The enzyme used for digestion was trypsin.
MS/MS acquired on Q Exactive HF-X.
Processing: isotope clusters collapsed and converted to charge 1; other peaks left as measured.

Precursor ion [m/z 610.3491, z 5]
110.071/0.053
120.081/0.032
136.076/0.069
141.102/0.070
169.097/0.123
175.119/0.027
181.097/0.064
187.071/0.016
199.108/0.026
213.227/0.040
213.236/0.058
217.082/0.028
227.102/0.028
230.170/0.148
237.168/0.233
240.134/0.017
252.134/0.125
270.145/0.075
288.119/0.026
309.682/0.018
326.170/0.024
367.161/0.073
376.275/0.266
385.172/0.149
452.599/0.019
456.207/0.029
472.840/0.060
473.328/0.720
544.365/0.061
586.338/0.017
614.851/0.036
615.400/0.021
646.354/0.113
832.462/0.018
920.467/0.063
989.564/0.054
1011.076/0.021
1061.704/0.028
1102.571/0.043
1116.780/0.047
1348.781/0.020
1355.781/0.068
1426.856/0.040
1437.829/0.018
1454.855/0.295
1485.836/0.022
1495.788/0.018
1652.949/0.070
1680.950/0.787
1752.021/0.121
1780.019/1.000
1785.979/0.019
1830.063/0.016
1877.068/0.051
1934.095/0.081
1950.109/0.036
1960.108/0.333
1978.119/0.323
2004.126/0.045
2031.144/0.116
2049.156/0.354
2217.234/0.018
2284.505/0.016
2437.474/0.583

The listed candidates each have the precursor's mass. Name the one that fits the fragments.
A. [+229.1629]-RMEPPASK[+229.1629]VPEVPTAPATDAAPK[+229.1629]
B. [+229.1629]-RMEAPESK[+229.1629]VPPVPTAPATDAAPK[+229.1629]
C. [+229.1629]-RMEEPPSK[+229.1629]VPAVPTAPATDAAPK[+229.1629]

(A)
b and y ions matched to peaks: 16 for A, 14 for B and 14 for C.

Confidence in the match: near certain
Annotated peaks: 141.102 -> internal PA-CO | 169.097 -> internal PA | 181.097 -> internal PT-H2O | 187.071 -> internal DA | 199.108 -> internal PT | 217.082 -> internal TD | 227.102 -> internal EP | 230.170 -> tag ion | 237.168 -> y2++ | 240.134 -> internal APA | 252.134 -> internal PTA-H2O | 270.145 -> internal PTA | 288.119 -> internal ATD | 326.170 -> internal VPE | 376.275 -> y1 | 385.172 -> internal PATD | 452.599 -> b8+++ | 456.207 -> internal PATDA | 473.328 -> y2 | 544.365 -> y3 | 615.400 -> y4 | 646.354 -> b3 | 832.462 -> b11-NH3++ | 989.564 -> b14++ | 1355.781 -> b8 | 1426.856 -> a9 | 1437.829 -> b9-NH3 | 1454.855 -> b9 | 1652.949 -> a11 | 1680.950 -> b11 | 1752.021 -> a12 | 1780.019 -> b12 | 1877.068 -> b13 | 1960.108 -> b14-H2O | 1978.119 -> b14 | 2031.144 -> b15-H2O | 2049.156 -> b15 | 2217.234 -> b17